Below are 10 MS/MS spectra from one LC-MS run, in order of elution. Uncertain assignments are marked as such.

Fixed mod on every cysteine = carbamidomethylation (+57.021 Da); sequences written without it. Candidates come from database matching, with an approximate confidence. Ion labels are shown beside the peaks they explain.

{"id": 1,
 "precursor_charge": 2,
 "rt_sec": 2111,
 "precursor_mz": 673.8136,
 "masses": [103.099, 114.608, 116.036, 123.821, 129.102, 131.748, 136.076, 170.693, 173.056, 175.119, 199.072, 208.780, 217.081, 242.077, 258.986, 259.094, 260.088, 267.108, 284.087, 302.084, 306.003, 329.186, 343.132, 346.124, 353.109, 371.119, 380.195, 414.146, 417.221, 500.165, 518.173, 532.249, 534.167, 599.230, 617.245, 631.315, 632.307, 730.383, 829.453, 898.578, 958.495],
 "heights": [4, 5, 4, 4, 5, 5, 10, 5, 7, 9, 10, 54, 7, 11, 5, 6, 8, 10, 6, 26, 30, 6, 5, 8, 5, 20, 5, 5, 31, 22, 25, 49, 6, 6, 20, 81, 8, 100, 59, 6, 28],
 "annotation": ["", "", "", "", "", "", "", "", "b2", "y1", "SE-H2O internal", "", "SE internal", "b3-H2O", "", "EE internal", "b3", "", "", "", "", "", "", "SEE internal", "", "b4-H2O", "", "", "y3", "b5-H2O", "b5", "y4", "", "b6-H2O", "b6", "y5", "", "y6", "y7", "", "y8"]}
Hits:
* DGSEEVVVDNQR	0.99

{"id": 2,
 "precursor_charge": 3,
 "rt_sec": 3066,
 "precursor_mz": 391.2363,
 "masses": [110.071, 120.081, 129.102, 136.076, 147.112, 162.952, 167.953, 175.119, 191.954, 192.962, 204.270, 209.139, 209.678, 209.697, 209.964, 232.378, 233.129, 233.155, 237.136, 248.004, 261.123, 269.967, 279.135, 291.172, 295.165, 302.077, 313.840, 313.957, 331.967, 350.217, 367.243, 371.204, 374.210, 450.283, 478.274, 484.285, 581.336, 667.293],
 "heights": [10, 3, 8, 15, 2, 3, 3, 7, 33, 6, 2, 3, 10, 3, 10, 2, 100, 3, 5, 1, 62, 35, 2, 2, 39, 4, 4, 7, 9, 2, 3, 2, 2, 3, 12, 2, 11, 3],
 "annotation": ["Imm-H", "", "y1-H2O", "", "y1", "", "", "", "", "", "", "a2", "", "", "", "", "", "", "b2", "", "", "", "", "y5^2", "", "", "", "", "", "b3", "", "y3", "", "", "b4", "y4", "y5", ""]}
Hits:
* HVLQLPLSHK	0.90

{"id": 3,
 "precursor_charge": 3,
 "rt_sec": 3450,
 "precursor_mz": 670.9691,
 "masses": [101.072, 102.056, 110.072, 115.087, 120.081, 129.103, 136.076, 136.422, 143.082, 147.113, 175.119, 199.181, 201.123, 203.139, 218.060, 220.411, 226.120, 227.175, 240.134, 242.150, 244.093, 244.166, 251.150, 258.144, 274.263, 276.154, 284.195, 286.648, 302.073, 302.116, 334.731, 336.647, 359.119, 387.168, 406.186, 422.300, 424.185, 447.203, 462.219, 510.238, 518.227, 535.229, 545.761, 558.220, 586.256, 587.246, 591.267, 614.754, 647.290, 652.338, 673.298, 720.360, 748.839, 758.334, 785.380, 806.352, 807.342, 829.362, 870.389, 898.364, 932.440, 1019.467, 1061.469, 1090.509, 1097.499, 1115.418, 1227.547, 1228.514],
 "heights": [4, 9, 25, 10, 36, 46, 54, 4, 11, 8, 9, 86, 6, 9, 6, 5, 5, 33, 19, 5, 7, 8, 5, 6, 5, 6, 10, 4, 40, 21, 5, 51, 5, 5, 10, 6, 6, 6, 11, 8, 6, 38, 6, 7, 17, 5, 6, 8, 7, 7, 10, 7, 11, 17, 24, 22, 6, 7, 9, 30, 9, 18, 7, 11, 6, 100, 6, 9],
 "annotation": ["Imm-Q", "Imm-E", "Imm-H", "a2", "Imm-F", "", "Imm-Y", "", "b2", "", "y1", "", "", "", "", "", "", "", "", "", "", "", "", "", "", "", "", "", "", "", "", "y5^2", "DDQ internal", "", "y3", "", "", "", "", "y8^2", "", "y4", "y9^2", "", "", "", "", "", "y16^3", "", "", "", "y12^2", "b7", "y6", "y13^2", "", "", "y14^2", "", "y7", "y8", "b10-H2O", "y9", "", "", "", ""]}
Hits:
* AAEKDDQYASFIHEACR	0.99

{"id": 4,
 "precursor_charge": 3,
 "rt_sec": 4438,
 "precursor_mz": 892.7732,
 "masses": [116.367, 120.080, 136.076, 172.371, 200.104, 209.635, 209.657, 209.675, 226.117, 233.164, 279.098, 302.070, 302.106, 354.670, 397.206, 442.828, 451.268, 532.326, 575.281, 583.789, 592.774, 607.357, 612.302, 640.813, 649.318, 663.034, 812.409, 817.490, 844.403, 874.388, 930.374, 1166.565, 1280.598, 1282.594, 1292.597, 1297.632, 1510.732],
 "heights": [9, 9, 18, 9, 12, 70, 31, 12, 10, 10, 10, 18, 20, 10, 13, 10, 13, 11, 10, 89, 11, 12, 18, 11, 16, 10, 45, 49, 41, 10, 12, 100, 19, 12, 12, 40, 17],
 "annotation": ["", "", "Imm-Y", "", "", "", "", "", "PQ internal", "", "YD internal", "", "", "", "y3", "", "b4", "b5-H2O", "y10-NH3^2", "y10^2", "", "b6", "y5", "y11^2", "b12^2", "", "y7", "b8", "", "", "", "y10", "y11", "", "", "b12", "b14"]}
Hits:
* VIHTVGPIYDSDVNPQESLTNSYK	0.90

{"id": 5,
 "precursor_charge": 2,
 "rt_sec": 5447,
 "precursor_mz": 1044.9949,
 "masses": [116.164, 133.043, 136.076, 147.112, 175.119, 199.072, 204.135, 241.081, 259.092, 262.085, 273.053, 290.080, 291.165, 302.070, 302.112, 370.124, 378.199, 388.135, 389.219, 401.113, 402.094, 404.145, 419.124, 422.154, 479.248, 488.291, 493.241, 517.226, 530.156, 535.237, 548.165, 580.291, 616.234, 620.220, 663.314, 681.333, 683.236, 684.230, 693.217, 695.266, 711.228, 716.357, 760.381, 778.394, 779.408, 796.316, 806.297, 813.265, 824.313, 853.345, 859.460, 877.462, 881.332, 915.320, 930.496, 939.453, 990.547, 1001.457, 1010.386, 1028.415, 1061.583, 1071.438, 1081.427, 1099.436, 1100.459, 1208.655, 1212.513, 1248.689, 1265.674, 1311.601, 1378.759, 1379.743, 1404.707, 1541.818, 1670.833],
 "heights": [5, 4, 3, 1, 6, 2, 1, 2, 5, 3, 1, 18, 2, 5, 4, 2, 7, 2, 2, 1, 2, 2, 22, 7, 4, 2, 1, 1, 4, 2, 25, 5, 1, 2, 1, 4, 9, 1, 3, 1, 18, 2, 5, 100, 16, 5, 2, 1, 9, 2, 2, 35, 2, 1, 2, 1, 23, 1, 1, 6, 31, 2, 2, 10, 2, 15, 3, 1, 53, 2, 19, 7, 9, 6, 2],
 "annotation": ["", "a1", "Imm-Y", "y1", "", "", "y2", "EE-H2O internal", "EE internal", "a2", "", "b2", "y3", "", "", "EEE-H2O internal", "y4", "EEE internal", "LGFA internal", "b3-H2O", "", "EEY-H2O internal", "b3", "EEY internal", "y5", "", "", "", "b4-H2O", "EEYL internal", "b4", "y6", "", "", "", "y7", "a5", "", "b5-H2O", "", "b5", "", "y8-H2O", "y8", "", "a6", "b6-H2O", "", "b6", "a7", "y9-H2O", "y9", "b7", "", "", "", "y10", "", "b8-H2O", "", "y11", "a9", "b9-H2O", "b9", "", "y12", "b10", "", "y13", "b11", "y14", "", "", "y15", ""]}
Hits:
* CEEEYLGFAIVPTTTSSGK	0.99

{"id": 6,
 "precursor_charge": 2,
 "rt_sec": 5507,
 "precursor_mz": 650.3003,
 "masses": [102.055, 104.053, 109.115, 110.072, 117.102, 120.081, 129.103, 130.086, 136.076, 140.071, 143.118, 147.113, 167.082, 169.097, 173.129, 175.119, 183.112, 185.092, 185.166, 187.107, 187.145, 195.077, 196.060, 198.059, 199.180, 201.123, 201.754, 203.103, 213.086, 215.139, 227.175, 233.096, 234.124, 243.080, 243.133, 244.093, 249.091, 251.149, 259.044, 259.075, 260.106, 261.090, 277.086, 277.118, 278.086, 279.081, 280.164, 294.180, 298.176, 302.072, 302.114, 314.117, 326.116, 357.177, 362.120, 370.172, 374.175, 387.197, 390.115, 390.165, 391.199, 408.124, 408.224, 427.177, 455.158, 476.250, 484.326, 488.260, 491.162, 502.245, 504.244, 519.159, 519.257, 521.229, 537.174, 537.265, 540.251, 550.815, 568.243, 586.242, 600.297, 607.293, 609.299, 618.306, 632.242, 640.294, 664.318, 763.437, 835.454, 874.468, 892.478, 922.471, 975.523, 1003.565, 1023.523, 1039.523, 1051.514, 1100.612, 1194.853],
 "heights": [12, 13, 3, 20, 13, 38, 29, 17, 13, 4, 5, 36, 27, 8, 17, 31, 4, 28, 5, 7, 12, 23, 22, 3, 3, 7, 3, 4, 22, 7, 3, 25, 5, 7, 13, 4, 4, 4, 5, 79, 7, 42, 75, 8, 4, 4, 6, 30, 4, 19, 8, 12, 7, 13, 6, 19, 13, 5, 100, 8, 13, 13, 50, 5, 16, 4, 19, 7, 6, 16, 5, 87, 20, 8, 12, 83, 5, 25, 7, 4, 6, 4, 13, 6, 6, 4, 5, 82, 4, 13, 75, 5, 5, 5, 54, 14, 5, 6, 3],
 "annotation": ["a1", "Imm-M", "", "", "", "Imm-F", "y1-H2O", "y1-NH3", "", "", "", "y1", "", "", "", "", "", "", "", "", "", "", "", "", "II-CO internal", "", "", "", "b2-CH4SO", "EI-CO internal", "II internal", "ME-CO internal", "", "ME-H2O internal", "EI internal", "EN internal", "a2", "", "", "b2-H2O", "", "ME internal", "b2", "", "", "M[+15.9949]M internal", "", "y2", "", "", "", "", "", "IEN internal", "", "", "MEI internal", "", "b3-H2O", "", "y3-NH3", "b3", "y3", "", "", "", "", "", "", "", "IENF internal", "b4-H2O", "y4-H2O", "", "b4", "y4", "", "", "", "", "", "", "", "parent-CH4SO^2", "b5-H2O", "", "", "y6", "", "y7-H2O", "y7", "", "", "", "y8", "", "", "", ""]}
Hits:
* EM[+15.9949]MEIIENFK	0.95
* EMM[+15.9949]EIIENFK	0.05
Same sequence; the site is what is uncertain.

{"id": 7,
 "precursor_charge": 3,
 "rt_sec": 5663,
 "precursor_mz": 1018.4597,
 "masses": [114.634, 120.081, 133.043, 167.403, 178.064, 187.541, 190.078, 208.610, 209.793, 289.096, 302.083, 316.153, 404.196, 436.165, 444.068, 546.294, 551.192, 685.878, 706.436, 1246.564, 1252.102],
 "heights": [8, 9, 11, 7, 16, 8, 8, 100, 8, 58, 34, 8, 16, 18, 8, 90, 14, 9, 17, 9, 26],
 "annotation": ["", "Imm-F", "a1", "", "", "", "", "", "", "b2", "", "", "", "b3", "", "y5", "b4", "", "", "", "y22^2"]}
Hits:
* CQFDPVNGGEMSQLEYHNCLKPPSVF	0.60

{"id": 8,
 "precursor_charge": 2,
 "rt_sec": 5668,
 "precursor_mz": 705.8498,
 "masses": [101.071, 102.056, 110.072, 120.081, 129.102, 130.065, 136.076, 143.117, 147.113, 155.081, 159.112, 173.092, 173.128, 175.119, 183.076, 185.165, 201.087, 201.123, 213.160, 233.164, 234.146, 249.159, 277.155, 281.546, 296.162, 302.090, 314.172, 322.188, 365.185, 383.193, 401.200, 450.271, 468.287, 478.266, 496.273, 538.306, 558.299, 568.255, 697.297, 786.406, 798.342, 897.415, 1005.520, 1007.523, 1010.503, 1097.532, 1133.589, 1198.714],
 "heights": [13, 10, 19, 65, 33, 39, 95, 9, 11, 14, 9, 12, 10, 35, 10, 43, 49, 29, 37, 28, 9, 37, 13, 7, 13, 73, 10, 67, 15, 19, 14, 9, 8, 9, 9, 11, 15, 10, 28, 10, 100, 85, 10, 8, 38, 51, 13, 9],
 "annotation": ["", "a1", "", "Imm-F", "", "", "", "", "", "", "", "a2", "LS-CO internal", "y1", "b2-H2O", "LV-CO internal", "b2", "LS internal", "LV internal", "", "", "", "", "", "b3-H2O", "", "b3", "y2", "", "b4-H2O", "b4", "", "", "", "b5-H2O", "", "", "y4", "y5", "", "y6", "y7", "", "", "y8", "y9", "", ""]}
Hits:
* EALSLVTEMDFR	0.99

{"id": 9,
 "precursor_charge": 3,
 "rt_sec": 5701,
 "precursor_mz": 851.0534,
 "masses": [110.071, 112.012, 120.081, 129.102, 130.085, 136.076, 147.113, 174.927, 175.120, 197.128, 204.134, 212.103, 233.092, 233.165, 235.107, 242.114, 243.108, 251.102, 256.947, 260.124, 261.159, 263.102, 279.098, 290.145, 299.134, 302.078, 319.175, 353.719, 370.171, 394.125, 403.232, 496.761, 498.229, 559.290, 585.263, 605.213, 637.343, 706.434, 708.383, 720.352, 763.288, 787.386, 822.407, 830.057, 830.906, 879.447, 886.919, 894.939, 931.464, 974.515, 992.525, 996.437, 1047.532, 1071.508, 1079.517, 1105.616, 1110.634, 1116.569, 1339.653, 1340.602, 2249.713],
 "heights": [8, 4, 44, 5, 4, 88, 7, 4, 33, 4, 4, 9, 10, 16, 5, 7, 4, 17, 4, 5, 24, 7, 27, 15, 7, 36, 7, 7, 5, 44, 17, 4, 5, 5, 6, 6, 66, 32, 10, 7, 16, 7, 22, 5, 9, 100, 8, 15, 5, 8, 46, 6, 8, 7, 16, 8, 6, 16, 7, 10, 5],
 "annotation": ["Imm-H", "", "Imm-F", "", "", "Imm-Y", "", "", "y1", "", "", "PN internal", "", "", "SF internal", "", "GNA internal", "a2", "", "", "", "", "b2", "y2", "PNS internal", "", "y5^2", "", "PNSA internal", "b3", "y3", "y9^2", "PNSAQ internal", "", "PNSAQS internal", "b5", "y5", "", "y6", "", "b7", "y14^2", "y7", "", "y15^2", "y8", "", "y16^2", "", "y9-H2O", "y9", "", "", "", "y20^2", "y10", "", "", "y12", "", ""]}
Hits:
* YDDPNSAQSSFSM[+15.9949]LLGNAPHLDR	0.99

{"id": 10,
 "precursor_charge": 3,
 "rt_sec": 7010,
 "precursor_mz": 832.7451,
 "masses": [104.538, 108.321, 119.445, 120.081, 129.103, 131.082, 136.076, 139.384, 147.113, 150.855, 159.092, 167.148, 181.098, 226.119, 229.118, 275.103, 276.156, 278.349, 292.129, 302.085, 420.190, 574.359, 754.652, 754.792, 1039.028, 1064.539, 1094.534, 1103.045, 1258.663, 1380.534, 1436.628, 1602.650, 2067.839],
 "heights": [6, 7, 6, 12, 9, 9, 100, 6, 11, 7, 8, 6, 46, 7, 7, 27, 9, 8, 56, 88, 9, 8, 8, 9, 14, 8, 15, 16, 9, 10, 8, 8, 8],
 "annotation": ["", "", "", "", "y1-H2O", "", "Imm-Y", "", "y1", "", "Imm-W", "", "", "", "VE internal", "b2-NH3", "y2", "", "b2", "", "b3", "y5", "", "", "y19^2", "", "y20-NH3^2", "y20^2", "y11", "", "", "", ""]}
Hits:
* YQQSTESSVVEWANEALKGLEK	0.90

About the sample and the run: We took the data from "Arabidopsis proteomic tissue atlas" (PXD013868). Sample from Arabidopsis thaliana. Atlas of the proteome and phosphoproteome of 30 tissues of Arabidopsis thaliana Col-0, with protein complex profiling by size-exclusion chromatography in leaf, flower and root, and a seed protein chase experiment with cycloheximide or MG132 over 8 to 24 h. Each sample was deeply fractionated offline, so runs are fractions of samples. The sample: strain: Columbia-0; genotype: wild type. Digest: trypsin. Instrument used: Q Exactive HF. Fragmentation used: HCD.